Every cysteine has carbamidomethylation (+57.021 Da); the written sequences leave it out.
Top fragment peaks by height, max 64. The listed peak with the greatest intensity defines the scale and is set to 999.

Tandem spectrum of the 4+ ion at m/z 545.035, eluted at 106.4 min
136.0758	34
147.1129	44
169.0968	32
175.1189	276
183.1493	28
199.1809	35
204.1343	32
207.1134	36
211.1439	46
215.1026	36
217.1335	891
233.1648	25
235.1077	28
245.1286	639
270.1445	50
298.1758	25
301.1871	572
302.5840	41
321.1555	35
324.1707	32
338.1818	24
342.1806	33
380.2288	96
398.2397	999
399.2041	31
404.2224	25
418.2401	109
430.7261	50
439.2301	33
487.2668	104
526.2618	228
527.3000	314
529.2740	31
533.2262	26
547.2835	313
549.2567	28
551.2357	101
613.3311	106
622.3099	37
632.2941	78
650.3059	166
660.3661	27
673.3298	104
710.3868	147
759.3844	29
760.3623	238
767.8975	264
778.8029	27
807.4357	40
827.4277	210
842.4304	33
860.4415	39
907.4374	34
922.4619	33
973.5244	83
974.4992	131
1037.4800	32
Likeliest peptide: EHFHVPLLLSPFSFSTYR
Reliability: 0.99
PTMs: none | Monoisotopic mass: 2176.1106 Da | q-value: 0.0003 | From protein: Uncharacterized protein (KK1_045303, A0A151QU94) | Location: 313-330 | Precursor neutral mass: 2176.111 Da | Order taken from the database: E1-H4, P6-L7, L9-P11
Peak assignments:
- 175.1189: y1
- 338.1818: y2
- 439.2301: y3
- 526.2618: y4
- 673.3298: y5
- 760.3623: y6
- 907.4374: y7
- 551.2357: b4
- 650.3059: b5
- 860.4415: b7
- 430.7261: b7 2+
- 973.5244: b8
- 487.2668: b8 2+
- 321.1555: y2-NH3
- 533.2262: b4-H2O
- 632.2941: b5-H2O
- 842.4304: b7-H2O
- 622.3099: a5
- 298.1758: internal LSP
- 136.0758: imm Y

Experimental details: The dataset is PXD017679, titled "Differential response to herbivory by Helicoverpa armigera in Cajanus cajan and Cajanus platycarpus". Sample species: Cajanus cajan. Experimental condition: material: leaf. The protease here was trypsin. Acquisition instrument: Q Exactive HF.